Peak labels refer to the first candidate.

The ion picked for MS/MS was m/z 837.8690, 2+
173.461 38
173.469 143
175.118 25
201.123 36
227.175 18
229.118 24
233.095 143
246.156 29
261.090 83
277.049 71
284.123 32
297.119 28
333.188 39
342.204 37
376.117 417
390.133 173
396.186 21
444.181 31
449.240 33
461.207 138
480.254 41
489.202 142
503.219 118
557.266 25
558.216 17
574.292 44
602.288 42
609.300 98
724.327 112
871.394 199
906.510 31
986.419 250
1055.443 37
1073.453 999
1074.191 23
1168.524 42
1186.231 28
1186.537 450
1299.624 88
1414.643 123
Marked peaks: {"y1 +R": 175.118, "y2 +A": 246.156, "y3 +S": 333.188, "y4 +F": 480.254, "y5 +E": 609.300, "y6 +D": 724.327, "y7 +F": 871.394, "y8 +D": 986.419, "y9 +S": 1073.453, "y10 +L": 1186.537, "y11 +L": 1299.624, "y12 +D": 1414.643, "b2 +VC[Carboxymethyl]": 261.090, "b3 +D": 376.117, "b4 +L": 489.202, "b5 +L": 602.288, "y9-H2O": 1055.443, "y10-H2O": 1168.524, "a2": 233.095, "a4": 461.207, "a5": 574.292, "internal LS": 201.123, "internal LL": 227.175, "internal DL": 229.118, "internal C[Carboxymethyl]D": 277.049, "internal DLL": 342.204, "internal C[Carboxymethyl]DL": 390.133, "internal C[Carboxymethyl]DLL": 503.219}
Ranking:
#1 VC[Carboxymethyl]DLLSDFDEFSAR (0.99)
Calculated mass: 1673.7243 Da; Backbone bonds with an ion: 12 of 13; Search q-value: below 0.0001; Neutral mass: 1673.723 Da

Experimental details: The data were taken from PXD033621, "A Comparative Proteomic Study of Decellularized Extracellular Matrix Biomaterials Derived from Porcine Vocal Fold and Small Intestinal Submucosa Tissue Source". Organism: Sus scrofa. The sample: material: vocal fold; treatment: native (not decellularized). Enzyme: trypsin. The data come from Orbitrap Fusion.